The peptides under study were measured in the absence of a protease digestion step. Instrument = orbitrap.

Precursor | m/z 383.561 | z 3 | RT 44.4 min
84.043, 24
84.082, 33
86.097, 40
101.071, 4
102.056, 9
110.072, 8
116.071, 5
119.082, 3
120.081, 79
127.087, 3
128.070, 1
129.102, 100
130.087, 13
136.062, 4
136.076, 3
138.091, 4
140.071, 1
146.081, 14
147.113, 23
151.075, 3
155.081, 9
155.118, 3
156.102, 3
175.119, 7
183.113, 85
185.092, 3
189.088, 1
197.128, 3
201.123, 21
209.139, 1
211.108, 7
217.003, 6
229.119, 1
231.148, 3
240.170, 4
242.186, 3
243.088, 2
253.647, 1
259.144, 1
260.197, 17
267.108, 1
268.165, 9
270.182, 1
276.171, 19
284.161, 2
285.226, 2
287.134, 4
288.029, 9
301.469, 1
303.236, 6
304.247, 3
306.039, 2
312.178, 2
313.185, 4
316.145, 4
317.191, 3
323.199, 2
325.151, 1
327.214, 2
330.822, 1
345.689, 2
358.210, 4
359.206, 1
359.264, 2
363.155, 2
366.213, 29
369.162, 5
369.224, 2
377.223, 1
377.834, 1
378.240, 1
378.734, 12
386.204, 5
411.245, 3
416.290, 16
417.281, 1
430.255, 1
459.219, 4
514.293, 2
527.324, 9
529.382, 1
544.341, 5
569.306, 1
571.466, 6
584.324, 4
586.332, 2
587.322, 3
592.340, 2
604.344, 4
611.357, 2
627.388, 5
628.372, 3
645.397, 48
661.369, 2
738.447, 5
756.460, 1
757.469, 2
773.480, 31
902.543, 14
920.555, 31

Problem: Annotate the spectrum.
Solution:
imm. E-H2O	84.043
imm. K-NH3	84.082
imm. L/I	86.097
imm. Q	101.071
a1	102.056
imm. F	120.081
y1-H2O	129.102
y1-NH3	130.087
y1	147.113
a2	201.123
b2-H2O	211.108
b2	229.119
y2-H2O	242.186
y2	260.197
int GVI	270.182
int FK	276.171
int TQG	287.134
y6++	323.199
int KTQ	358.210
y3	359.264
y7-H2O++	378.240
y7-NH3++	378.734
int TQGV	386.204
y4	416.290
y5-NH3	527.324
y5	544.341
b5-H2O	587.322
y6-H2O	627.388
y6-NH3	628.372
y6	645.397
y7-NH3	756.460
y7	773.480
y8-H2O	902.543
y8	920.555

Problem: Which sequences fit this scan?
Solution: EVFKTQGVIK (confidence 99%)

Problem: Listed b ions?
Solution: b2.